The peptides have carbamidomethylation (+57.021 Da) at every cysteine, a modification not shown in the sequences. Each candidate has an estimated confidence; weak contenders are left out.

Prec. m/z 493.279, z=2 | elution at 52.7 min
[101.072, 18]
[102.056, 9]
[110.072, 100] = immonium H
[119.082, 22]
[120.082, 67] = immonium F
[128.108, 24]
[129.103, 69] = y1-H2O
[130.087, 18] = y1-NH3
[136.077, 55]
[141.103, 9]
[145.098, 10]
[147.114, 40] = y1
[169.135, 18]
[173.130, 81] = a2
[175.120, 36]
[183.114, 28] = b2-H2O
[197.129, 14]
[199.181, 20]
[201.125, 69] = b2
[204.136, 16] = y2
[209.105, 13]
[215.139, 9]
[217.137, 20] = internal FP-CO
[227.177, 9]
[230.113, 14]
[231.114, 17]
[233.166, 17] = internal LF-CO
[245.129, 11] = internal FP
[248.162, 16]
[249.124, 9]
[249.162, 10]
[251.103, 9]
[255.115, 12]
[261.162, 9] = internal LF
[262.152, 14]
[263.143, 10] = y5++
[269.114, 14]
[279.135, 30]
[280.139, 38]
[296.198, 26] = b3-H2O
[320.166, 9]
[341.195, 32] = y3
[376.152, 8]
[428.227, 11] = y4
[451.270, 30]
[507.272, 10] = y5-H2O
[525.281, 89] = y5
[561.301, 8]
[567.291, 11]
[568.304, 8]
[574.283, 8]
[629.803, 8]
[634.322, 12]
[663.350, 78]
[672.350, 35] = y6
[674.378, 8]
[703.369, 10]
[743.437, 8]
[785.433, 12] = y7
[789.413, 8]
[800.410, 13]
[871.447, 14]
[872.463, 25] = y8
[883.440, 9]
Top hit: LSLFPSHGK - 0.99
Calculated monoisotopic mass: 984.5393 Da
Explained intensity: 53%
Cleavages seen: 8 of 8
Protein match: V-type proton ATPase subunit (VMA6, A0A1D8PKX3)
Location: 237-245
Species: Candida albicans
Residues the ladder does not order: none

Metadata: Source species: Candida albicans. Experimental condition: material: isolated mitochondria; extract: FASP trypsin digest. Digestion: trypsin. For these measurements the instrument was LTQ Orbitrap Elite and fragmentation was done by HCD.